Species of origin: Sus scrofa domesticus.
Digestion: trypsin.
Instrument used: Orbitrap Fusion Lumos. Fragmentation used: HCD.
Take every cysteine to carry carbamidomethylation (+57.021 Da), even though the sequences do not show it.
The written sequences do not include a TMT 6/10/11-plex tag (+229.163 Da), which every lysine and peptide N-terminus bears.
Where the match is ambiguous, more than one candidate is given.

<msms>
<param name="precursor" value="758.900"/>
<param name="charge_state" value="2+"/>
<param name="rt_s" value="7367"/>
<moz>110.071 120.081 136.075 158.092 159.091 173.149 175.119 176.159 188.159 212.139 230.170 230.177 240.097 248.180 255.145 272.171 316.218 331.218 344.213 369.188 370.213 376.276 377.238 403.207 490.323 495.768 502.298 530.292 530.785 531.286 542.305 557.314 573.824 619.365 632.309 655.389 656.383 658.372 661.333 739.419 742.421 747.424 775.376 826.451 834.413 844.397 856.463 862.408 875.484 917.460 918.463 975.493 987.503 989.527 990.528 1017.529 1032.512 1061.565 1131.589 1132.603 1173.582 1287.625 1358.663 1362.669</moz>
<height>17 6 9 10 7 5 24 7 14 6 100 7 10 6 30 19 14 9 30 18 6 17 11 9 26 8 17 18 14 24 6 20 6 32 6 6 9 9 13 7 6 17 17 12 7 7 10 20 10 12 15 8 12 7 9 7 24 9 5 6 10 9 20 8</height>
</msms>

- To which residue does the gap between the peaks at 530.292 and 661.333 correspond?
  The residue mass of methionine (M) is 131.040, which matches the gap of 131.041.

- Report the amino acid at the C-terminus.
  Arginine (R).

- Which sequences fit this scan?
  NWMNSLGVNPR - very high, 99%

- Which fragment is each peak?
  {"y1": 175.12, "y2": 272.17, "y5": 542.31, "y6": 655.39, "y7": 742.42, "y8": 856.46, "y9": 987.50, "y10": 1173.58, "b1": 344.21, "b2": 530.29, "b3": 661.33, "b4": 775.38, "b5": 862.41, "b6": 975.49, "b7": 1032.51, "b8": 1131.59, "y1-NH3": 158.09, "y2-NH3": 255.15, "y3-NH3": 369.19, "b5-H2O": 844.40, "a1": 316.22, "a2": 502.30, "a5": 834.41, "immonium W": 159.09, "cleaved tag": 230.17}

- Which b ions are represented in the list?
  b1, b2, b3, b4, b5, b6, b7 and b8.